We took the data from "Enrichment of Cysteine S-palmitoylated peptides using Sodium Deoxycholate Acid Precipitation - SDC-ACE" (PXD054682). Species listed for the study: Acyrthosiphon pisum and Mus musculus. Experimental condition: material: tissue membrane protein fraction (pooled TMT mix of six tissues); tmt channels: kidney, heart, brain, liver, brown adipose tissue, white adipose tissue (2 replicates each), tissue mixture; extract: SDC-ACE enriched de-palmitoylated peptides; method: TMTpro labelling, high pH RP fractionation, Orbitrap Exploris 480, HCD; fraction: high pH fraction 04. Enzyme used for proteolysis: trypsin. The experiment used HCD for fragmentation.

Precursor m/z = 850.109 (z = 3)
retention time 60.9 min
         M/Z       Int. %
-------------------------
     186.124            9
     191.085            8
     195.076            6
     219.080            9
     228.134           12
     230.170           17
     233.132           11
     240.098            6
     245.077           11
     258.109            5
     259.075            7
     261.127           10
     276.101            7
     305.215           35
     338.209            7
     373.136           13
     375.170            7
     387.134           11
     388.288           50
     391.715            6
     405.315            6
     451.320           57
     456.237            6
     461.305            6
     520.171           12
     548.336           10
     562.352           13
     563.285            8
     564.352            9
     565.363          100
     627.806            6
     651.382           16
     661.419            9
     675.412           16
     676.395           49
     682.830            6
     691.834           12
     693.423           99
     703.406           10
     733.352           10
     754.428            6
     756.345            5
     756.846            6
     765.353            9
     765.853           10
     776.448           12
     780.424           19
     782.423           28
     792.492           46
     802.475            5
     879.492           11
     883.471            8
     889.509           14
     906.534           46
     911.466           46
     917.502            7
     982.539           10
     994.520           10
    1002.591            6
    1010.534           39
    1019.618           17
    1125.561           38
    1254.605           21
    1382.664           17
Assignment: MSMK(+304.21)EVDEQM(+15.99)LNVQNK(+304.21) [very high, 99%]
Elemental formula: C94[13C]14H184N24[15N]4O35S3
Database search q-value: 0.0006
Annotated peaks: 191.085 (a2) | 219.080 (b2) | 228.134 (internal LN) | 233.132 (internal M(+15.99)L-28) | 240.098 (internal EQ-18) | 245.077 (internal DE) | 258.109 (internal EQ) | 261.127 (internal M(+15.99)L) | 276.101 (internal QM(+15.99)) | 305.215 (cleaved tag) | 373.136 (internal DEQ) | 375.170 (internal M(+15.99)LN) | 391.715 (b4^2) | 451.320 (y1) | 456.237 (b5^2) | 520.171 (internal DEQM(+15.99)) | 548.336 (y2-17) | 562.352 (internal K(+304.21)E) | 563.285 (b7^2) | 564.352 (internal MK(+304.21)) | 565.363 (y2) | 627.806 (b8^2) | 651.382 (internal SMK(+304.21)) | 661.419 (internal K(+304.21)EV) | 675.412 (y3-18) | 676.395 (y3-17) | 682.830 (b9-18^2) | 691.834 (b9^2) | 693.423 (y3) | 754.428 (a4) | 756.345 (b10-18^2) | 756.846 (b10-17^2) | 765.353 (b10^2) | 765.853 (b10^2+i) | 776.448 (internal K(+304.21)EVD) | 780.424 (internal SMK(+304.21)E) | 782.423 (b4) | 792.492 (y4) | 883.471 (a5) | 889.509 (y5-17) | 906.534 (y5) | 911.466 (b5) | 982.539 (a6) | 1002.591 (y6-17) | 1010.534 (b6) | 1019.618 (y6) | 1125.561 (b7) | 1254.605 (b8) | 1382.664 (b9)